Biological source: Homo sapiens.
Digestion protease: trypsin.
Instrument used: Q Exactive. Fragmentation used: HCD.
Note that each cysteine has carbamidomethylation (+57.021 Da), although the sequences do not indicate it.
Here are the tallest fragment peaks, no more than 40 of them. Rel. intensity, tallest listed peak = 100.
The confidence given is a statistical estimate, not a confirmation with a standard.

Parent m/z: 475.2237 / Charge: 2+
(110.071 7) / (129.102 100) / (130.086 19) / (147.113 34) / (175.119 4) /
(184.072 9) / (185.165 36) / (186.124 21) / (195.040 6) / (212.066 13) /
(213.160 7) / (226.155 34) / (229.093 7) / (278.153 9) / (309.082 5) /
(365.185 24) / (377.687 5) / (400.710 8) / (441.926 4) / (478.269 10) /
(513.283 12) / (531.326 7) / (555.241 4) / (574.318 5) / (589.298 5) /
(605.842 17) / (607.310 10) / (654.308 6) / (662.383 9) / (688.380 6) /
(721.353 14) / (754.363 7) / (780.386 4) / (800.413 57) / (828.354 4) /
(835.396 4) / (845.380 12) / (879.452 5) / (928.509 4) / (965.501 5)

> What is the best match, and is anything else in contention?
{"NNNELSMK": "firm, 99%"}

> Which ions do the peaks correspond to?
129.102 is y1-H2O | 130.086 is y1-NH3 | 147.113 is y1 | 212.066 is b2-NH3 | 229.093 is b2 | 278.153 is y2 | 365.185 is y3 | 478.269 is y4 | 589.298 is y5-H2O | 607.310 is y5 | 721.353 is y6 | 835.396 is y7

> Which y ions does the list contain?
y1, y2, y3, y4, y5, y6 and y7.

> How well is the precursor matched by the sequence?
The error is -0.7 ppm relative to the theoretical m/z of 475.2240.